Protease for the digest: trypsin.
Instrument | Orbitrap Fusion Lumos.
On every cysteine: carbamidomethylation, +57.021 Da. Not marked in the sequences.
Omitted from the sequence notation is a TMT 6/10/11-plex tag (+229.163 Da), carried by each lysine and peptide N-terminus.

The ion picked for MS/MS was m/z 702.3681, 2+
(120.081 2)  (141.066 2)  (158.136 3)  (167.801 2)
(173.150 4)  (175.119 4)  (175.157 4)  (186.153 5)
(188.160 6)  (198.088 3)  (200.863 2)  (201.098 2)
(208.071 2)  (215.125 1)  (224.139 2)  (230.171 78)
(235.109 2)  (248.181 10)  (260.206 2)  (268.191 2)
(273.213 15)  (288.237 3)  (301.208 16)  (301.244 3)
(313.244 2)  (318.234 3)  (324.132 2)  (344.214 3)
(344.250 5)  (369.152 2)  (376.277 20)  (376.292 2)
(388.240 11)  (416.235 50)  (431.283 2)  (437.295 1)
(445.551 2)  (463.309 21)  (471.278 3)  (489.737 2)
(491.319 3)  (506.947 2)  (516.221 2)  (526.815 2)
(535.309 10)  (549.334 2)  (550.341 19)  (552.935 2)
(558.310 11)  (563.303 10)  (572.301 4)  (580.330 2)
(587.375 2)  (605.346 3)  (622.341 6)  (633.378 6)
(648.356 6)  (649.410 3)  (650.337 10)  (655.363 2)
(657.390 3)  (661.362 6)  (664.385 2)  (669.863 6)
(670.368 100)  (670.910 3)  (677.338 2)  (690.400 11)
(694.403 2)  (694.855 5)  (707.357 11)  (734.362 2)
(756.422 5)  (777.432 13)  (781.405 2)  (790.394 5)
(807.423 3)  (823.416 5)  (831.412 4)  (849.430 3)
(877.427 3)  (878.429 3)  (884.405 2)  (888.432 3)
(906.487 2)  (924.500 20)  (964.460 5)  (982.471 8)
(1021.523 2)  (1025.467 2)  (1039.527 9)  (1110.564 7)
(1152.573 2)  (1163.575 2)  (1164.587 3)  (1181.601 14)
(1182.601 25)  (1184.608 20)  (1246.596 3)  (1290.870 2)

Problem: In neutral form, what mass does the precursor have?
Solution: 1402.722 Da [(m/z − 1.00728) × 2].

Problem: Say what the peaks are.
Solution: [(376.28, "y1"), (463.31, "y2"), (550.34, "y3"), (301.21, "b1"), (416.24, "b2"), (563.30, "b3"), (650.34, "b4"), (707.36, "b5"), (633.38, "y4-CH4SO"), (690.40, "y5-CH4SO"), (777.43, "y6-CH4SO"), (823.42, "y6-H2O"), (924.50, "y7-CH4SO"), (1039.53, "y8-CH4SO"), (790.39, "b6-CH4SO"), (877.43, "b7-CH4SO"), (964.46, "b8-CH4SO"), (273.21, "a1"), (388.24, "a2"), (535.31, "a3"), (622.34, "a4"), (670.37, "parent-CH4SO++"), (120.08, "imm. F"), (230.17, "intact tag"), (878.43, "b7-CH4SO iso1")]

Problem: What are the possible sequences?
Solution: ADFSGM(ox)SSK (prob. 0.99)

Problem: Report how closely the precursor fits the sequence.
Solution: The theoretical m/z is 702.3657, which gives an error of +3.4 ppm.